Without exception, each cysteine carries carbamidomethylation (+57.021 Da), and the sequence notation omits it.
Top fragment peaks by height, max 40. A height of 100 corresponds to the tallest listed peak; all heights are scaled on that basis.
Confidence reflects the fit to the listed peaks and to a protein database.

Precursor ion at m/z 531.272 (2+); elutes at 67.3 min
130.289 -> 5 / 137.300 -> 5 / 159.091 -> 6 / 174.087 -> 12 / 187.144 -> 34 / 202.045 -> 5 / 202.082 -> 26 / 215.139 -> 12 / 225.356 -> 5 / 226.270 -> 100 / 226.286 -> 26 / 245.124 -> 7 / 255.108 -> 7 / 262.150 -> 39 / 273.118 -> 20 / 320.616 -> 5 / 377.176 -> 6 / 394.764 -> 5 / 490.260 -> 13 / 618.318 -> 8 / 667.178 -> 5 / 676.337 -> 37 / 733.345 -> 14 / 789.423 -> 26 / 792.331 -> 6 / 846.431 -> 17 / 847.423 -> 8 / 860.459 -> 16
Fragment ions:
262.150	y2
377.176	y3
490.260	y4
676.337	y5
789.423	y6
860.459	y7
202.082	b2
273.118	b3
255.108	b3-H2O
174.087	a2
245.124	a3
159.091	imm W
Match: NSALWLDSR
Posterior probability: 0.99
PTMs: none; Chemical formula: C46H72N14O15; Calculated mass: 1060.5302 Da; Intensity explained: 45%; Bond coverage: 6 of 8; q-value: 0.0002; Protein: 38 kDa RNA-binding protein (RB38, Q6EMK7); Protein positions: 173-181; Neutral mass: 1060.529 Da

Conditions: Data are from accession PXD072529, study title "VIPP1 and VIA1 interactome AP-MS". Species listed for the study: Synechocystis sp. PCC 6803 and Chlamydomonas reinhardtii. Recorded for this sample: extract: co-immunoprecipitation eluate, in-gel trypsin digest. Enzymatic digestion was performed using trypsin. Frag. method: HCD.